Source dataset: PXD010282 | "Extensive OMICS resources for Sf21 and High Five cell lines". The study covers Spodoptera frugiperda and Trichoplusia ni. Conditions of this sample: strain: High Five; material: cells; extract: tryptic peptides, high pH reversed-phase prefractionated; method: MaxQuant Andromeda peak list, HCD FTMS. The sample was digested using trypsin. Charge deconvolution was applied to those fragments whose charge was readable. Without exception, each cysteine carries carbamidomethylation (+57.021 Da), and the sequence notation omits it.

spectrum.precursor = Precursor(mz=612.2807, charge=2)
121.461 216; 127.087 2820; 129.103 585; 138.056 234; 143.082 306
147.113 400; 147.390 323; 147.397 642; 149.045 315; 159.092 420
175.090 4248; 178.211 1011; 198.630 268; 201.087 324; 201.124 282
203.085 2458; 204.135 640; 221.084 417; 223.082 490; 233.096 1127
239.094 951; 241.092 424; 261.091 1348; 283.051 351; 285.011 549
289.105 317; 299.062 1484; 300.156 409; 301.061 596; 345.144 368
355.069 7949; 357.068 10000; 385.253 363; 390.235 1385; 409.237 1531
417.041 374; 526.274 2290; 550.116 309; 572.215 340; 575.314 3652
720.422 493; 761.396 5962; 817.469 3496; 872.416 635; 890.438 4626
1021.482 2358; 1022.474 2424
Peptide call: AMMEWGQSVGK (near certain)
Mods: none; Elemental formula: C52H82N14O16S2; Calculated monoisotopic mass: 1222.5475 Da; Matched intensity: 37%; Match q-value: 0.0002
Ion assignments:
mz,ion
129.103,y1-H2O
147.113,y1
159.092,imm(W)
175.090,a2
203.085,b2
204.135,y2
390.235,y4
575.314,y6
761.396,y7
890.438,y8
1021.482,y9